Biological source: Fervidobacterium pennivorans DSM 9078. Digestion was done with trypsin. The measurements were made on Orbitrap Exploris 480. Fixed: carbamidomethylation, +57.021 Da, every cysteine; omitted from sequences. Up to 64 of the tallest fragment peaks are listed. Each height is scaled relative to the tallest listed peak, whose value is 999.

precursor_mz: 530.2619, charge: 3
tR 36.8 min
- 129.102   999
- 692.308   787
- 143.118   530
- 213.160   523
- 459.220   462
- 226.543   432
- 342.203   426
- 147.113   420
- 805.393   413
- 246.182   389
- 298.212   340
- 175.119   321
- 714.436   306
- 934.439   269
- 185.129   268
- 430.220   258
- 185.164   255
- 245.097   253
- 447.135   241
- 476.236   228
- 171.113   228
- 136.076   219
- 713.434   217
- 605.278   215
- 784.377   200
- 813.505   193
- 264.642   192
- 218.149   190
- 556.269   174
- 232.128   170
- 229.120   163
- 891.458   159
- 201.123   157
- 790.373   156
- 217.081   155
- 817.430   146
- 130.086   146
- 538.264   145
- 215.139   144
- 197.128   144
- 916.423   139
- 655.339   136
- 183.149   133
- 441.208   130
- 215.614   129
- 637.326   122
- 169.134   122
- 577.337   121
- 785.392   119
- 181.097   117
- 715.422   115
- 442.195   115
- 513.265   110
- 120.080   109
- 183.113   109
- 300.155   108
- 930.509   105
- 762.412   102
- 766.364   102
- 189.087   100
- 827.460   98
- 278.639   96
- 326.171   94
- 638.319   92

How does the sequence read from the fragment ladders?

With a charge of 3+, the precursor at m/z 530.2619 amounts to 1587.764 Da as a neutral molecule.

y series, C-terminal residue first, counted from water plus a proton (19.018):
y1 147.113: +128.095 = K
y2 246.182: +99.069 = V
y4 476.236: +230.054 = a gap consistent with D + D
y5 605.278: +129.042 = E
y6 692.308: +87.030 = S
y7 805.393: +113.085 = L/I
y8 934.439: +129.046 = E
Step from the final y ion to the whole peptide (MH+): 654.33 = residues not identified by this step

The b series is read from the N-terminus and starts from a proton (1.007):
b ion 459.220: +458.213 = residues not identified by this step
b ion 556.269: +97.049 = P
b ion 655.339: +99.070 = V
b ion 784.377: +129.038 = E

The steps fix [458.213]PVELSE[230.054]VK, where a mass stands for residues that they leave open. I and L are not distinguished.

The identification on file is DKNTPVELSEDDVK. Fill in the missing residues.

DKNT accounts for the 458.213 gap (calc. 458.213).
DD accounts for the 230.054 gap (calc. 230.054).
Whole peptide: calculated 1587.763 Da, measured 1587.764.

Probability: 99%
Annotated peaks: 129.102 [y(1)-H2O]; 130.086 [y(1)-NH3]; 147.113 [y(1)]; 246.182 [y(2)]; 278.639 [b(5)++]; 326.171 [int PVE]; 342.203 [int VEL]; 441.208 [b(4)-H2O]; 442.195 [b(4)-NH3]; 447.135 [int SEDD]; 459.220 [b(4)]; 476.236 [y(4)]; 538.264 [b(5)-H2O]; 556.269 [b(5)]; 605.278 [y(5)]; 637.326 [b(6)-H2O]; 638.319 [b(6)-NH3]; 655.339 [b(6)]; 692.308 [y(6)]; 766.364 [b(7)-H2O]; 784.377 [b(7)]; 805.393 [y(7)]; 916.423 [y(8)-H2O]; 934.439 [y(8)]